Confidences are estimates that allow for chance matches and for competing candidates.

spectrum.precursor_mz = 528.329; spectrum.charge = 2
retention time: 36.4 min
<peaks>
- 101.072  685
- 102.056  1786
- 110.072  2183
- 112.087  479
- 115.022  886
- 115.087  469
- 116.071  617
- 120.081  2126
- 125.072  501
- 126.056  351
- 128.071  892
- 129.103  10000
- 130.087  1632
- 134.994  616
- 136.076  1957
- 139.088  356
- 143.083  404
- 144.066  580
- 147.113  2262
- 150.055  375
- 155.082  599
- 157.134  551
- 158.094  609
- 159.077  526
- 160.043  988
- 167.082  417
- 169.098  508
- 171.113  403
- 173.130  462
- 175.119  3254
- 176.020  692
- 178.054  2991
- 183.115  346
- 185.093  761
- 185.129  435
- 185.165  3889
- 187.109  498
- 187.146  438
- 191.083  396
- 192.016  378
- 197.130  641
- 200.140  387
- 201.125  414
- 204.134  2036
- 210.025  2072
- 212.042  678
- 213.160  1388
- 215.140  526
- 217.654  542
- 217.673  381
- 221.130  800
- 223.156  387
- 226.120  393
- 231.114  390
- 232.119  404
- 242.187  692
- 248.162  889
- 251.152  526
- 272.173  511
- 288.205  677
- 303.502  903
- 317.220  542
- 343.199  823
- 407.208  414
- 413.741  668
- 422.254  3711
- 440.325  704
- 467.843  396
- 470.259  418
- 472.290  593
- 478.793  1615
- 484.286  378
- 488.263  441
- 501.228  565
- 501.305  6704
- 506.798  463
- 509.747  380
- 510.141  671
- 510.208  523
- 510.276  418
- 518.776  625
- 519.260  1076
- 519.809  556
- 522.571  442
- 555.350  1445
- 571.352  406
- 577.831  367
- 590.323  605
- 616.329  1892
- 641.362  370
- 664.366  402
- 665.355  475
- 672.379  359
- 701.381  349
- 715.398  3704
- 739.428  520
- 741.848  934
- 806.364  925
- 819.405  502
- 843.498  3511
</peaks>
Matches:
  VLKVDPSIGK	almost certain
Formula: C48H86N12O14
Monoisotopic mass: 1054.6386 Da
Share of listed intensity explained: 47%
Order not shown by the fragments: P6-S7
Peak annotations: [(129.103, "y1-H2O"), (130.087, "y1-NH3"), (147.113, "y1"), (185.165, "a2"), (187.109, "y2-NH3"), (204.134, "y2"), (213.160, "b2"), (251.152, "y5²⁺"), (317.220, "y3"), (343.199, "internal-KVD"), (413.741, "y8-NH3²⁺"), (422.254, "y8²⁺"), (440.325, "b4"), (478.793, "y9²⁺"), (484.286, "y5-NH3"), (501.305, "y5"), (519.809, "parent-NH3²⁺"), (555.350, "b5"), (616.329, "y6"), (715.398, "y7"), (739.428, "b7"), (843.498, "y8")]

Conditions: Sample: Cohnella sp. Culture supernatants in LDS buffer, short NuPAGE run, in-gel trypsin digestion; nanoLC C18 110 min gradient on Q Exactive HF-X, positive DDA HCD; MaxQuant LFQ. Sample details: strain: 56 VKM B-36720; genome: JAZDQE000000000; material: culture supernatant (secretome); extract: in-gel tryptic digest. The protein sample was treated with trypsin for digestion. These are HCD spectra.